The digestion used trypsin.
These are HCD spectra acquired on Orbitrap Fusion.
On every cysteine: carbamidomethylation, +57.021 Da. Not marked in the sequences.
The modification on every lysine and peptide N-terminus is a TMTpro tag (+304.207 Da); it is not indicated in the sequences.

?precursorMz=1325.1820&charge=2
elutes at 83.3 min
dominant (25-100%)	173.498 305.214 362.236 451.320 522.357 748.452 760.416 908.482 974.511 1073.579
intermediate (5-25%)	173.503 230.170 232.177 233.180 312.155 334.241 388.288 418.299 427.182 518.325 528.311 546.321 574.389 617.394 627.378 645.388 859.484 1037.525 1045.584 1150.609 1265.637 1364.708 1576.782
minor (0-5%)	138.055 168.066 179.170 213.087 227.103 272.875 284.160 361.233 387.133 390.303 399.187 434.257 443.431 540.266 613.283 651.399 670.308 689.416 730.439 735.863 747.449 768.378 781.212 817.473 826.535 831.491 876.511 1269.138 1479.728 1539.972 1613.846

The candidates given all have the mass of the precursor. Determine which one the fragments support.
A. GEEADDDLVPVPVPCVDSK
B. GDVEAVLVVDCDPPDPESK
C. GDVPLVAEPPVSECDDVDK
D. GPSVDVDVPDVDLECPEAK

Answer: D
The number of matched b and y ions is 2 for A, 5 for B, 3 for C and 18 for D.

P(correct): 99%
Peak assignments: 213.087 internal PD; 227.103 internal PE; 284.160 internal PSV; 305.214 intact tag; 312.155 internal DVP; 334.241 a1; 362.236 b1; 387.133 internal ECP; 399.187 internal PSVD; 427.182 internal DVPD; 451.320 y1; 518.325 a3; 522.357 y2; 528.311 b3-H2O; 540.266 internal PDVDL; 546.321 b3; 613.283 internal PSVDVD; 617.394 a4; 627.378 b4-H2O; 645.388 b4; 651.399 y3; 730.439 y4-H2O; 748.452 y4; 760.416 b5; 831.491 a6; 859.484 b6; 908.482 y5; 974.511 b7; 1037.525 y6; 1045.584 a8; 1073.579 b8; 1150.609 y7; 1265.637 y8; 1364.708 y9; 1479.728 y10; 1576.782 y11